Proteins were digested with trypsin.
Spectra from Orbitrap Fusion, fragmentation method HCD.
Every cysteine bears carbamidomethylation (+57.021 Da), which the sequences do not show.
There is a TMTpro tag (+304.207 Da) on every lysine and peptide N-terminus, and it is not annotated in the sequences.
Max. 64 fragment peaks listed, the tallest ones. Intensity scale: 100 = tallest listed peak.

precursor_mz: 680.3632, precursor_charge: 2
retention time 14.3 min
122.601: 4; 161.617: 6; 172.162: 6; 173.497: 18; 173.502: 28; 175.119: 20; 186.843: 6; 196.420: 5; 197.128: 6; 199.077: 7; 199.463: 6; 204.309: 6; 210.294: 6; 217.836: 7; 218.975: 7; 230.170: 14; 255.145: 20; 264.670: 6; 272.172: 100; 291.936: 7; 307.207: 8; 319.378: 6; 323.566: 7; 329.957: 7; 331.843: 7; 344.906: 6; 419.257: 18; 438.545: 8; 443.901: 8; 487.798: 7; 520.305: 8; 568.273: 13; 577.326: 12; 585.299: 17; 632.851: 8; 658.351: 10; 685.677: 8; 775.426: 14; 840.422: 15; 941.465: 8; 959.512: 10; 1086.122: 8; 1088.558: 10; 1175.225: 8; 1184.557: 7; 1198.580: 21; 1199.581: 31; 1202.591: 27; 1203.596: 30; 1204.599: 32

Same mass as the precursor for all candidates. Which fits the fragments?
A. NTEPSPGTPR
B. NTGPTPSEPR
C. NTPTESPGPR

B

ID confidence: 99%
Peak labels: 175.119 is y1, 272.172 is y2, 585.299 is y5, 840.422 is y8, 941.465 is y9, 419.257 is b1, 520.305 is b2, 577.326 is b3, 775.426 is b5, 959.512 is b7, 1088.558 is b8, 255.145 is y2-NH3, 568.273 is y5-NH3